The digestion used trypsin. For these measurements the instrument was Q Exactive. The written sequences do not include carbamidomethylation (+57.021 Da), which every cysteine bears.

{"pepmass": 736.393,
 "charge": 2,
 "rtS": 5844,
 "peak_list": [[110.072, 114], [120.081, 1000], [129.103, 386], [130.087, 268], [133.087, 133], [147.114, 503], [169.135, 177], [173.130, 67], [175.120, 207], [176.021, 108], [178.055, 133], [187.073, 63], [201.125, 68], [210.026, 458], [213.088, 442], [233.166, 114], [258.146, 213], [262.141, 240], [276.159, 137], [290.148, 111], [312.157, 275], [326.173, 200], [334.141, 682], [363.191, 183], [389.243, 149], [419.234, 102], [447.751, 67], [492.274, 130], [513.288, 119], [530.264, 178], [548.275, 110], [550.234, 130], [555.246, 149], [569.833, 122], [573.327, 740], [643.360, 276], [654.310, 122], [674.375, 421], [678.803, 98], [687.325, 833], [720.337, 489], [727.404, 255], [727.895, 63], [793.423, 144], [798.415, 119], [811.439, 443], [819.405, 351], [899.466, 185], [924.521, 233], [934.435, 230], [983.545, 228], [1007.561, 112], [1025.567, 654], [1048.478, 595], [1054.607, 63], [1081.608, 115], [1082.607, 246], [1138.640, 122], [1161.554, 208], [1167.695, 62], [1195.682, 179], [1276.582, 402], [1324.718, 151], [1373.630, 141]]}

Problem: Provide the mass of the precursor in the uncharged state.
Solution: 1470.771 Da, i.e. (m/z − 1.00728) × 2.

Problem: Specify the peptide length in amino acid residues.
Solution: Residue count: 13.

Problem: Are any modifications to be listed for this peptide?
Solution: No, none to report.

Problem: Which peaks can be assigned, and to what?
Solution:
m/z 147.114: y1
m/z 262.141: y2
m/z 363.191: y3
m/z 573.327: y5
m/z 674.375: y6
m/z 811.439: y7
m/z 924.521: y8
m/z 1025.567: y9
m/z 513.288: y9++
m/z 569.833: y10++
m/z 643.360: y11++
m/z 187.073: b2
m/z 334.141: b3
m/z 548.275: b5
m/z 798.415: b7
m/z 899.466: b8
m/z 129.103: y1-H2O
m/z 130.087: y1-NH3
m/z 793.423: y7-H2O
m/z 1007.561: y9-H2O
m/z 530.264: b5-H2O
m/z 110.072: imm. H
m/z 120.081: imm. F

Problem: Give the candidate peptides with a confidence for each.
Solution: ADFITLHTPLTDK (99%)
Probable second peptide in the scan: VPDINDVGLMEDR [z=2] - y1 175.120, y2 290.148, b3 312.157, y4 550.234, b6 654.310, y6 720.337, y7 819.405, y8 934.435, y9 1048.478, y11 1276.582